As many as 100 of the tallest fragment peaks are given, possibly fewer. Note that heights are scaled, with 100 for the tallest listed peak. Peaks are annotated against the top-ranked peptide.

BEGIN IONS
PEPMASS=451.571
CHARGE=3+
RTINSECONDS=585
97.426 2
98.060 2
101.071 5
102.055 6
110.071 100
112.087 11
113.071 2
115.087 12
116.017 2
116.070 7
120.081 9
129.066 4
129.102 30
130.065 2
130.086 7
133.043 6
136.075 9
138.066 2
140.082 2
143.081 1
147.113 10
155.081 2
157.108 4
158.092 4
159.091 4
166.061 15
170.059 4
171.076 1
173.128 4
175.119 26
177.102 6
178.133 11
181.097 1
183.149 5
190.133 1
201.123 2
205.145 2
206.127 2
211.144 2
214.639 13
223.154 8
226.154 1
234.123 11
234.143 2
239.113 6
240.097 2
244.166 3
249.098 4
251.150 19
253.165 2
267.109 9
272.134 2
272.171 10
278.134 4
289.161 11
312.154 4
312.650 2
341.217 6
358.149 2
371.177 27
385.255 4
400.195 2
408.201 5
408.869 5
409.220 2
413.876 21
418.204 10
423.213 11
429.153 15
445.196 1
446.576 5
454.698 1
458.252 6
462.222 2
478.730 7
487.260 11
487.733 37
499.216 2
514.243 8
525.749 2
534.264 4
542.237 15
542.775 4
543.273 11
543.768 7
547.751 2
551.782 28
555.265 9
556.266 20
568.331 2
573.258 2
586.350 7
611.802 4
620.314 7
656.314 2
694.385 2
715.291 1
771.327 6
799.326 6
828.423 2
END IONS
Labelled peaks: 110.071: imm(H); 129.102: y1-18; 551.782: y8^2; 413.876: y9^3; 251.150: b2; 543.273: y8-17^2; 487.260: y7^2; 112.087: imm(R-17); 147.113: y1; 223.154: a2; 130.086: y1-17; 620.314: y9^2; 586.350: y4; 102.055: imm(E); 101.071: imm(Q); 542.775: y8-18^2; 159.091: imm(W); 611.802: y9-17^2; 525.749: b8^2; 568.331: y4-18; 828.423: y6-17
Putative peptide: LHEQCRPWRK
Certainty: 99%
Modified residues: none
Molecular formula: C59H93N21O14S
Calculated monoisotopic mass: 1351.6932 Da
Share of listed intensity explained: 38%
Backbone bonds with an ion: 6 of 9
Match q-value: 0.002
Protein: Folate receptor alpha (FOLR1, P15328)
Position in protein: 53-62
Order not fixed by the main ion series: Q4-R6, P7-W8

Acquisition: The sample derives from Homo sapiens. Digestion enzyme: trypsin. Instrument: Q Exactive (fragmentation by HCD).